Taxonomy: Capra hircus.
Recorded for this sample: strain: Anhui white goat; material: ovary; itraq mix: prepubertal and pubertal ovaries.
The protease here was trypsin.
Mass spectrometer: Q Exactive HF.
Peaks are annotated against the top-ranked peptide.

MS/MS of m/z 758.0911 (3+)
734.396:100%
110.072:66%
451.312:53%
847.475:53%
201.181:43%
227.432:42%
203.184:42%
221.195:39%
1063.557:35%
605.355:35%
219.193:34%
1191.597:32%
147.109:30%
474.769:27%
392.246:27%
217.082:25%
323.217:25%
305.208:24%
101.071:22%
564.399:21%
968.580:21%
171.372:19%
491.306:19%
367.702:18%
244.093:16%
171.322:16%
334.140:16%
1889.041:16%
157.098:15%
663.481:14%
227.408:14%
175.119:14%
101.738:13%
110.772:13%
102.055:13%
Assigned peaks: 451.31 y1, 564.40 y2, 968.58 y6, 392.25 b1, 491.31 b2, 605.36 b3, 734.40 b4, 847.48 b5, 1063.56 b7, 1191.60 b8, 334.14 int FEG, 101.07 Q immonium, 102.06 E immonium
Best hit: [+304.2054]-SVNELTDQIFEGALK[+304.2054], firm, 99%
Chemical formula: C87[13C]14H166N24[15N]2O32
Calculated monoisotopic mass: 2271.2572 Da
Mass error: -2.5 ppm
Explained intensity: 44%
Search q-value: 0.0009